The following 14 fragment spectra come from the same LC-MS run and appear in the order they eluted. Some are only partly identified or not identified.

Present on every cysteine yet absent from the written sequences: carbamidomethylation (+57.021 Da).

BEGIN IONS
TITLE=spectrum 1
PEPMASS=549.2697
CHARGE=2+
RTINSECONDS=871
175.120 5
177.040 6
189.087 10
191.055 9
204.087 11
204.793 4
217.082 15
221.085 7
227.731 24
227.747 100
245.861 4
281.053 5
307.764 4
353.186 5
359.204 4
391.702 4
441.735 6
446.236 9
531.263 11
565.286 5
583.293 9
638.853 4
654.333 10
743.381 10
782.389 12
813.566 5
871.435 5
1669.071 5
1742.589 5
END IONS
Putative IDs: {"SEVQAHSPSR": "99%"}
Theoretical neutral mass: 1096.5261 Da
Error: -1.2 ppm
Explained intensity: 26%
Peak labels:
y1	175.120
a2	189.087
b2	217.082
y3	359.204
y7(2+)	391.702
y4	446.236
y5-18	565.286
y5	583.293
y6	654.333
y7	782.389

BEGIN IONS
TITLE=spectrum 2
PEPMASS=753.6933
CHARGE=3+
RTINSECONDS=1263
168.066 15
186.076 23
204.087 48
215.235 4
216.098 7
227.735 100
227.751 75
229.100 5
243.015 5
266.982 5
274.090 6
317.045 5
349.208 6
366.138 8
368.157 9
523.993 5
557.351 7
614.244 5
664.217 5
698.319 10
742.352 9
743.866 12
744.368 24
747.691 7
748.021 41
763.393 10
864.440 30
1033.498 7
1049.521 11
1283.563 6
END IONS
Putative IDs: {"TEHPMIGTTNQGQTQTNATTK": "90%"}
Theoretical neutral mass: 2258.0597 Da
Error: -0.7 ppm
Explained intensity: 24%
Peak labels:
y3	349.208
b3	368.157
b13(2+)	698.319
prec-18(3+)	747.691
prec-17(3+)	748.021
y7	763.393
y8	864.440
y10	1049.521

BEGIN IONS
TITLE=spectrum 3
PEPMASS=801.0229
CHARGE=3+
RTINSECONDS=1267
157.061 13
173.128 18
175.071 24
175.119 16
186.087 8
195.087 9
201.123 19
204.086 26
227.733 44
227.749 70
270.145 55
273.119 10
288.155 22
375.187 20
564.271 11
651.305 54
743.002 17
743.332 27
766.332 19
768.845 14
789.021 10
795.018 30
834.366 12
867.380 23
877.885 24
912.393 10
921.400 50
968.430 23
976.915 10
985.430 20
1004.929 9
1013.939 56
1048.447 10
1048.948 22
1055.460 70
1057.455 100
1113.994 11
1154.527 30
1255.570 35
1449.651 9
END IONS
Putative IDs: {"SSLSGQSSMSGHTVSTTDSSTSNR": "99%"}
Theoretical neutral mass: 2400.0459 Da
Error: +0.4 ppm
Explained intensity: 85%
Peak labels:
b2-18	157.061
SL-28 internal	173.128
b2	175.071
y1	175.119
GQ internal	186.087
GH internal	195.087
SL internal	201.123
b3-18	270.145
SGQ internal	273.119
b3	288.155
b4	375.187
y5	564.271
y6	651.305
y22(3+)	743.002
y22(3+) isotope	743.332
y7	766.332
y15(2+)	768.845
prec-18(3+)	795.018
y16(2+)	834.366
y8	867.380
y17(2+)	877.885
y18-18(2+)	912.393
y18(2+)	921.400
y9	968.430
y19-17(2+)	976.915
y19(2+)	985.430
b21-17(2+)	1004.929
y20(2+)	1013.939
b22-17(2+)	1048.447
y21-17(2+)	1048.948
y10	1055.460
y21(2+)	1057.455
y11	1154.527
y12	1255.570
y14	1449.651

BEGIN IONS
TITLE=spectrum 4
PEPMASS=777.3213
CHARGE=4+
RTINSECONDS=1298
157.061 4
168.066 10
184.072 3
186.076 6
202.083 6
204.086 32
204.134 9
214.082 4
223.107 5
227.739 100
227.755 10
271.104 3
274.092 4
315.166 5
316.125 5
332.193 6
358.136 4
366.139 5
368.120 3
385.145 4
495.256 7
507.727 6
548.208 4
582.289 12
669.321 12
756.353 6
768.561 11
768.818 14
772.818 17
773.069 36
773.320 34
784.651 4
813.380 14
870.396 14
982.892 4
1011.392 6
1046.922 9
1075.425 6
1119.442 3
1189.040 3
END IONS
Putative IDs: {"SGGNSYGSSGSSYNTGSHGGYGAGSGGSSSYQGK": "90%"}
Theoretical neutral mass: 3105.2569 Da
Error: -0.2 ppm
Explained intensity: 50%
Peak labels:
b3-18	184.072
b3	202.083
y2	204.134
y3-17	315.166
b4	316.125
y3	332.193
b5-18	385.145
y4	495.256
y11(2+)	507.727
b6-18	548.208
y5	582.289
y6	669.321
y7	756.353
prec-18(4+)	772.818
prec-17(4+)	773.069
prec-17(4+) isotope	773.320
y8	813.380
y9	870.396
b21(2+)	982.892
b22(2+)	1011.392
b23(2+)	1046.922
b24(2+)	1075.425

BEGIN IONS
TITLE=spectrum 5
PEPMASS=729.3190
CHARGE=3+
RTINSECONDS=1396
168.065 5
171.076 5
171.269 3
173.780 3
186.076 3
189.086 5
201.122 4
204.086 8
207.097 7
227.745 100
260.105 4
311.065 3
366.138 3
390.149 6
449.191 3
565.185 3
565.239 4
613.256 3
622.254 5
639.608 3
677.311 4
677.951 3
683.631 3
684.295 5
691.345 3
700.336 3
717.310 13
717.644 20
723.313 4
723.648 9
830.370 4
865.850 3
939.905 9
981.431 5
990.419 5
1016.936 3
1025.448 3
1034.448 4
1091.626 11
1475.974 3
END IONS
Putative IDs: {"VCNQHSSTVDDIEGHAQTST": "90%"}
Theoretical neutral mass: 2184.9342 Da
Error: +0.4 ppm
Explained intensity: 21%
Peak labels:
y2-18	189.086
y2	207.097
b2	260.105
b11(2+)	622.254
y7-17	684.295
prec-18(3+)	723.313
prec-17(3+)	723.648
y8	830.370
b17(2+)	939.905
b18-18(2+)	981.431
b18(2+)	990.419

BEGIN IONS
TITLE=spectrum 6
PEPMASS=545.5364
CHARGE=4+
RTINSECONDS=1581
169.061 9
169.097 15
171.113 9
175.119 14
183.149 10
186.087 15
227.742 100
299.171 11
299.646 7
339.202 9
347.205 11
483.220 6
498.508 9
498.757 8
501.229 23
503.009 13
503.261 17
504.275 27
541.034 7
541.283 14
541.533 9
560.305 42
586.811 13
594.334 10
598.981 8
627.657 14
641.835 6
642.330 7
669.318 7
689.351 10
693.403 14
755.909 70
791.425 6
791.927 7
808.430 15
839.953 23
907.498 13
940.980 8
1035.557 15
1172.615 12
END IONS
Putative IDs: {"LGQSDPAPLQHQVDVYQKR": "99%"}
Theoretical neutral mass: 2178.1182 Da
Error: -0.8 ppm
Explained intensity: 76%
Peak labels:
PA internal	169.097
b2	171.113
y1	175.119
GQ internal	186.087
b3	299.171
PLQ internal	339.202
y5(2+)	347.205
b5-18	483.220
b5	501.229
y17(4+)	503.009
y17(4+) isotope	503.261
y12(3+)	504.275
prec-18(4+)	541.034
prec-17(4+)	541.283
prec-17(4+) isotope	541.533
y14(3+)	560.305
y9(2+)	586.811
y4	594.334
y16(3+)	627.657
y10-18(2+)	641.835
y10-17(2+)	642.330
b7	669.318
y18(3+)	689.351
y5	693.403
y12(2+)	755.909
y13(2+)	791.425
y13(2+) isotope	791.927
y6	808.430
y14(2+)	839.953
y7	907.498
y16(2+)	940.980
y8	1035.557
y9	1172.615

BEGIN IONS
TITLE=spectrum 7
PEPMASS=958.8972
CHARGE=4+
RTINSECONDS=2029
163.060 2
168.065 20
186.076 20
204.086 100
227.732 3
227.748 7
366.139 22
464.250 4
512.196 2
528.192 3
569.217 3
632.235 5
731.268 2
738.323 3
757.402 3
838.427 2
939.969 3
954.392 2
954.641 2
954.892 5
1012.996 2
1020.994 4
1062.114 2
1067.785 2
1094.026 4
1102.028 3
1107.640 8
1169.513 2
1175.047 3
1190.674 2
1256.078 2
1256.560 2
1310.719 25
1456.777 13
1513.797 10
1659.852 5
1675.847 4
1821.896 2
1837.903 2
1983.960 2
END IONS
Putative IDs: {"GAECDVPTNQCIDVACSSHGTCIMGTCICNPGYK": "60%"}
Peak labels:
y4	464.250
b6	632.235
y6	738.323
prec-18(4+)	954.392
prec-17(4+)	954.641
prec-17(4+) isotope	954.892
y28(3+)	1067.785
y10	1169.513

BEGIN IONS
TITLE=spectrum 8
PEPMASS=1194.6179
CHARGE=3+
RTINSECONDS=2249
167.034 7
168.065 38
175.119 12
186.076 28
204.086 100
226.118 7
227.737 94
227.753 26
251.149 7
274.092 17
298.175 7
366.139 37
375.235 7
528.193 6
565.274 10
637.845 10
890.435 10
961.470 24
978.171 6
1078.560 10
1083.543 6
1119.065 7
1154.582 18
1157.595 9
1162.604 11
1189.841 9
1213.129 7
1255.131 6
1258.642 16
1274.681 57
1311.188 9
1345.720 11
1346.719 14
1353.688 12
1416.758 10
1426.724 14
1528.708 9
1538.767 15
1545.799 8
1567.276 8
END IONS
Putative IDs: {"HLEGQPVEAPVTPAPSQQGLEAAPAATGTLNFGGIR": "90%"}
Theoretical neutral mass: 3580.8274 Da
Error: +1.2 ppm
Explained intensity: 40%
Peak labels:
y1	175.119
b2	251.149
PVT internal	298.175
b5	565.274
y13(2+)	637.845
b8	890.435
b9	961.470
y22(2+)	1078.560
b21(2+)	1083.543
b22(2+)	1119.065
b23(2+)	1154.582
b11	1157.595
y24(2+)	1162.604
y25(2+)	1213.129
b12	1258.642
y13	1274.681
y27(2+)	1311.188
y14	1345.720
y14 isotope	1346.719
y15	1416.758
b14	1426.724
y16	1545.799

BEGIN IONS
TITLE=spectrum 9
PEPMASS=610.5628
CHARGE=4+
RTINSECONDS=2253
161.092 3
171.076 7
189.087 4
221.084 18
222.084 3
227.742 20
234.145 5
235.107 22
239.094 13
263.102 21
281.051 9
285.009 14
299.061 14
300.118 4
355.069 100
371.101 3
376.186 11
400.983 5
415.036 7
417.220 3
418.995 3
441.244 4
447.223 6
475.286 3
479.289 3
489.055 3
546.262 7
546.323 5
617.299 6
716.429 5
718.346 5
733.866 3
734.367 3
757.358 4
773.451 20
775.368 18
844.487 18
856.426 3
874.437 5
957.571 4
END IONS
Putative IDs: {"STEPCAHLLISSIGVVGTAEQNR": "90%"}
Theoretical neutral mass: 2438.2224 Da
Error: -0.1 ppm
Explained intensity: 18%
Peak labels:
a2	161.092
b2-18	171.076
b2	189.087
b3-18	300.118
y3	417.220
y4	546.262
y5	617.299
y6	718.346
b14(2+)	733.866
b14(2+) isotope	734.367
y7-18	757.358
y7	775.368
y8-18	856.426
y8	874.437
Probably mixed in: DFLAGGIAAAVSK, charge 2, m/z 610.34; its peaks: y2 234.145, b2 263.102, b3 376.186, b4 447.223, y5 475.286, y6 546.323, y8 716.429, y9 773.451, y10 844.487, y11 957.571

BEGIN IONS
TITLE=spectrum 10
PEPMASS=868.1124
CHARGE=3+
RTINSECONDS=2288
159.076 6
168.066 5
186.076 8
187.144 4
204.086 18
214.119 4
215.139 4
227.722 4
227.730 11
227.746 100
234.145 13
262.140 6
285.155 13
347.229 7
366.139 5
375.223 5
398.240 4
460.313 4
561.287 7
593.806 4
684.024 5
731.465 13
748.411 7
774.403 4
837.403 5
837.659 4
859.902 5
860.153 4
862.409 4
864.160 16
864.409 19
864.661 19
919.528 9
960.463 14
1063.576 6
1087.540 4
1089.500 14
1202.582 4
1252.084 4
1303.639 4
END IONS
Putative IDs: {"GVQIQTSSSQAVLTLEGENVGELDK": "90%"}
Theoretical neutral mass: 2601.3134 Da
Error: +0.8 ppm
Explained intensity: 20%
Peak labels:
y2	262.140
b3	285.155
y3	375.223
b4	398.240
y5	561.287
y7	774.403
y9	960.463
b11	1087.540
y10	1089.500
y11	1202.582
y12	1303.639

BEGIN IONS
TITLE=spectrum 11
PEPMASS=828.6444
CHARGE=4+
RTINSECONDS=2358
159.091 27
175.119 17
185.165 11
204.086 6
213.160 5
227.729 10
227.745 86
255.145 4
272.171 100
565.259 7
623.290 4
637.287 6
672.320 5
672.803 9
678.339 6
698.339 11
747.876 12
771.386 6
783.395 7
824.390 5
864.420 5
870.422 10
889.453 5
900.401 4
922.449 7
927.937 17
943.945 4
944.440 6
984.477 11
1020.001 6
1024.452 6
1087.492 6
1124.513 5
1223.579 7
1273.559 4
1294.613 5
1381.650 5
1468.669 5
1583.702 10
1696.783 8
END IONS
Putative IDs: {"LVTDENVSDNWAIDSSAVSDWNVGRPPDPR": "90%"}
Theoretical neutral mass: 3310.5491 Da
Error: -0.2 ppm
Explained intensity: 55%
Peak labels:
W immonium	159.091
y1	175.119
a2	185.165
b2	213.160
y2-17	255.145
y2	272.171
b6	672.320
y12(2+)	698.339
y13(2+)	747.876
b7	771.386
y14(2+)	783.395
prec-17(4+)	824.390
y16(2+)	870.422
y17(2+)	927.937
y18(2+)	984.477
y19(2+)	1020.001
b10	1087.492
b11	1273.559

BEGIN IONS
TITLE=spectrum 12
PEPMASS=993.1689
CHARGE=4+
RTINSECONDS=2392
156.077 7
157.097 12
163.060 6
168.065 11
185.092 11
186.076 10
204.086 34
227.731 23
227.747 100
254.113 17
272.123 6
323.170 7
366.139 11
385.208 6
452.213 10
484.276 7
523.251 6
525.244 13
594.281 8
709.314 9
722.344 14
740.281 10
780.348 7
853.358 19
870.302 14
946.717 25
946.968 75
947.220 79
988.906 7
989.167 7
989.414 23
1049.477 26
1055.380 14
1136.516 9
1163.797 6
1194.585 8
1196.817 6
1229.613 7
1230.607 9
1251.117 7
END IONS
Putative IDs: {"SPSIVLADADMDHAVDQCHEALFFNMGQCCCAGSR": "60%"}
Peak labels:
a2	157.097
b2	185.092
b3-18	254.113
b3	272.123
b4	385.208
b5	484.276
y7	870.302
prec-17(4+)	988.906
y9	1055.380

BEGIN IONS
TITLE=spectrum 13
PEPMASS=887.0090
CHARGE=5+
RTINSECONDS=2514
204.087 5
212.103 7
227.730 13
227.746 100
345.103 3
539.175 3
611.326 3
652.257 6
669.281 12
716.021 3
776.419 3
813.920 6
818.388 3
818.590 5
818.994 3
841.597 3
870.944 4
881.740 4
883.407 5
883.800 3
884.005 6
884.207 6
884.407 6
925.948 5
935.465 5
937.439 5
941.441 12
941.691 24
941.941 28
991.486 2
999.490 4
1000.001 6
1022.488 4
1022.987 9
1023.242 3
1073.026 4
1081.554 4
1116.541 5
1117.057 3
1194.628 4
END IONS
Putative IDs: {"DDNPNLPPFQRPEAEAM[Oxidation]CTSFQENPTSFLGHYLHEVAR": "90%"}
Theoretical neutral mass: 4430.0121 Da
Error: -0.8 ppm
Explained intensity: 20%
Peak labels:
b3	345.103
b5-17	539.175
y5	611.326
b6-17	652.257
b6	669.281
y14(2+)	813.920
y15(2+)	870.944
prec-18(5+)	883.407
y16(2+)	935.465
y17(2+)	999.490
y18(2+)	1073.026
y9	1081.554
y19(2+)	1116.541
y10	1194.628

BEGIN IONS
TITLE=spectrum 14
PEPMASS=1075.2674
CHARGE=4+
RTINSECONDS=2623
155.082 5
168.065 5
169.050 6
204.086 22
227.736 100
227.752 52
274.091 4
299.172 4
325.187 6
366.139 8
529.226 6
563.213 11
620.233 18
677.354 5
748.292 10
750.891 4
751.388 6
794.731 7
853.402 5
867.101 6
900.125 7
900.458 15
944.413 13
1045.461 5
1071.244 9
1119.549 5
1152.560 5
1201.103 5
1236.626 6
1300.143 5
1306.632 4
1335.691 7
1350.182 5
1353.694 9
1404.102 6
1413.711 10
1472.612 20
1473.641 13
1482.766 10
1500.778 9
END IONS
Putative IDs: {"EPLELTTAHYVVFPSGSLEETVQAVQPDSQTPVQGPGCTE": "60%"}
Peak labels:
VQA internal	299.172
VQP internal	325.187
PDSQT internal	529.226
y5	563.213
y6	620.233
b12(2+)	677.354
y7	748.292
b13(2+)	750.891
b13(2+) isotope	751.388
y9	944.413
y10	1045.461
b11-18	1236.626
b24(2+)	1300.143
b12-18	1335.691
b12	1353.694
b26(2+)	1413.711
b13-18	1482.766
b13	1500.778

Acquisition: The proteins were cleaved with trypsin. Fragmentation mode: HCD.